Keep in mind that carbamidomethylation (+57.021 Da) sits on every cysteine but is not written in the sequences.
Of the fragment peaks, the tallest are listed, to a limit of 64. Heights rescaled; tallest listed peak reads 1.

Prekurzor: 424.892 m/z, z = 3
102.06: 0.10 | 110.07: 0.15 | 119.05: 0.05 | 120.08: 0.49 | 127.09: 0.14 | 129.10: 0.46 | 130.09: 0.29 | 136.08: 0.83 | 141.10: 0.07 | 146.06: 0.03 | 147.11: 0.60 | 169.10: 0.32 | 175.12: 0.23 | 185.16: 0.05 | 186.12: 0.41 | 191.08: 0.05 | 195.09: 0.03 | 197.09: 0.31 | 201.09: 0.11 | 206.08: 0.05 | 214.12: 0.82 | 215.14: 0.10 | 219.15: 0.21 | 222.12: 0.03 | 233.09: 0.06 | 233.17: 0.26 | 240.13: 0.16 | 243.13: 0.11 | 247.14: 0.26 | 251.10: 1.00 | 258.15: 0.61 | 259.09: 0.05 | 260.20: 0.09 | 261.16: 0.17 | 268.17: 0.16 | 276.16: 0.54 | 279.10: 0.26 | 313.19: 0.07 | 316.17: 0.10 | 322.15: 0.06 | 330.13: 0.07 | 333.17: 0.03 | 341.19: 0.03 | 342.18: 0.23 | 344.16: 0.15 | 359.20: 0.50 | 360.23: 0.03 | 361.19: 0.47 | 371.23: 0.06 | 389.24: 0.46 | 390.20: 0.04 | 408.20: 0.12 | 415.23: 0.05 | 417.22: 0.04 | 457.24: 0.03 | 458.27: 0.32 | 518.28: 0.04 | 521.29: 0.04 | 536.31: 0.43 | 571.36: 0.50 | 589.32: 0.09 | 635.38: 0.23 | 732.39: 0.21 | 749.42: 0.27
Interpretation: NVHGIYAEELK (confidence 99%)
Mods: none | Theoretical neutral mass: 1271.6510 Da | Share of listed intensity explained: 35% | Cleavages seen: 8 of 10 | Order taken from the database: N1-V2, H3-G4
Assignments:
  136.08 imm(Y)
  214.12 b(2)
  147.11 y(1)
  389.24 y(3)
  129.10 y(1)-H2O
  186.12 a(2)
  197.09 b(2)-NH3
  130.09 y(1)-NH3
  110.07 imm(H)
  408.20 b(4)
  102.06 imm(E)
  260.20 y(2)
  589.32 y(5)
  330.13 AEE internal
  371.23 y(3)-H2O
  518.28 y(4)
  521.29 b(5)
  333.17 b(3)-H2O
Apparently also in the isolation window: VNVFIEK, charge 2, m/z 424.75; its peaks: y(2) 276.16, b(3) 313.19, y(4) 536.31, y(5) 635.38, y(6) 749.42

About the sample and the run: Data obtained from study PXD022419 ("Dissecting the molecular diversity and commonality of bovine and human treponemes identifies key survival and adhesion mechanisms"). Experimental condition: organism: Treponema pedis; material: cell pellet. Protease for the digest: trypsin. Acquired on Q Exactive.